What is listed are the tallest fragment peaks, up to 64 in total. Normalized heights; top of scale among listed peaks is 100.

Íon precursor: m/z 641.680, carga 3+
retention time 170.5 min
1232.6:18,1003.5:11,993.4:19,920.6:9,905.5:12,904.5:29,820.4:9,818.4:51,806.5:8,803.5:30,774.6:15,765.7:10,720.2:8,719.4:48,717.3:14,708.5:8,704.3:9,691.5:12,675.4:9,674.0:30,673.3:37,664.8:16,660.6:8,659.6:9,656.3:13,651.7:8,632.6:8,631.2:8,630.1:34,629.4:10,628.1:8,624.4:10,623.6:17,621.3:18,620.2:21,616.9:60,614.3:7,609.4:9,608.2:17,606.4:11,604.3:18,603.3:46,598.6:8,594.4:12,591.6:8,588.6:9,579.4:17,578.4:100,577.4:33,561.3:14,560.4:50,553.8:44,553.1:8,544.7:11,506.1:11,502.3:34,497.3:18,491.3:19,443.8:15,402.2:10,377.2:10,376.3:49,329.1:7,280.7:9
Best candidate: [TMT6plex]-EFAPTEVNDIW[Oxidation]K[TMT6plex] (90%)
Modifications: a TMT 6/10/11-plex tag on the N-terminus, oxidation on W11 and a TMT 6/10/11-plex tag on K12; Elemental formula: C83[13C]8H137N17[15N]2O26; Theoretical neutral mass: 1922.0191 Da; Explained intensity: 45%; From protein: Kelch-like protein 41 (Klhl41, A2AUC9); Location: 559-570; Species: Mus musculus; Measured neutral mass: 1922.018 Da; Residues whose order the peaks leave open: E1-A3, P4-E6
Fragment annotation: 376.3 y1, 377.2 y1 isotope, 443.8 b6-H2O^2, 502.3 b7^2, 560.4 y2-H2O, 561.3 y2-H2O isotope, 577.4 b3, 578.4 y2, 579.4 y2 isotope, 616.9 b9^2, 656.3 b4-H2O, 673.3 b10^2, 674.0 y9^2, 691.5 y3, 806.5 y4, 904.5 b6, 905.5 b6 isotope, 920.6 y5, 1003.5 b7, 1232.6 b9

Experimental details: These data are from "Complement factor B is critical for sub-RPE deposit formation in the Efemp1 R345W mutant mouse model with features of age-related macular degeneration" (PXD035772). Species sampled: Mus musculus. Whole eyes minus lens; reduction, alkylation, ethanol-chloroform precipitation, trypsin digestion, TMT11 labelling, pooled, high-pH reversed-phase fractionation into 12 fractions, SPS-MS3 on Orbitrap Fusion Lumos. Enzymatic digestion was performed using trypsin. Instrument: Orbitrap Fusion Lumos, CID. Fragment masses are of low resolution, good to about 0.5 m/z.